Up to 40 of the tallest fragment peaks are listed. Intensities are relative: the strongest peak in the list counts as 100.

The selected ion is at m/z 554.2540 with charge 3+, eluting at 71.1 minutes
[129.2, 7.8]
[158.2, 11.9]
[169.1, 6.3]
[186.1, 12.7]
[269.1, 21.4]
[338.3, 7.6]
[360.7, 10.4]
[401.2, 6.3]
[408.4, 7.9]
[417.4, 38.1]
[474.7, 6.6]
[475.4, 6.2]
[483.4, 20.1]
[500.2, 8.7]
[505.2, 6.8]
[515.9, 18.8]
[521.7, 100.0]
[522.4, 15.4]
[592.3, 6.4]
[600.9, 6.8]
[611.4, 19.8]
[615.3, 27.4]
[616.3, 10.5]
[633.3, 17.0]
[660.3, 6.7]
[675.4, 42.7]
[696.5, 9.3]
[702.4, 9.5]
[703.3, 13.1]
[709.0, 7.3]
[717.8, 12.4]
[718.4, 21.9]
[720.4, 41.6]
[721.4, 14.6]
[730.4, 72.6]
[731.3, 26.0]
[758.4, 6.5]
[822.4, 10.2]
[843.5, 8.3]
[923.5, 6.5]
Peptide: DREVDDLSNRFS[+79.9663]K
Probability: 0.98
PTMs: phosphorylation on S12
Precursor error: +8.9 ppm
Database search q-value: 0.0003
Organism: Saccharomyces cerevisiae
Neutral mass: 1659.740 Da
Peaks accounted for:
129.2,y_1-H2O
360.7,y_6-H3PO4^2
401.2,b_3
417.4,y_7-H3PO4^2
474.7,y_8-H3PO4^2
500.2,b_4
521.7,prec-H3PO4^3
600.9,b_10^2
615.3,b_5
616.3,b_5 M+1
633.3,y_5-H3PO4
709.0,b_12-H3PO4^2
720.4,y_6-H3PO4
721.4,y_6-H3PO4 M+1
730.4,b_6
843.5,b_7

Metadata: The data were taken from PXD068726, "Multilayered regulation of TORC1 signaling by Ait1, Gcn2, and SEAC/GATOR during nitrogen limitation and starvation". The sample was taken from Saccharomyces cerevisiae. The protease used was trypsin. Data were collected on Orbitrap Fusion Lumos. Fragment tolerance: 0.5 m/z.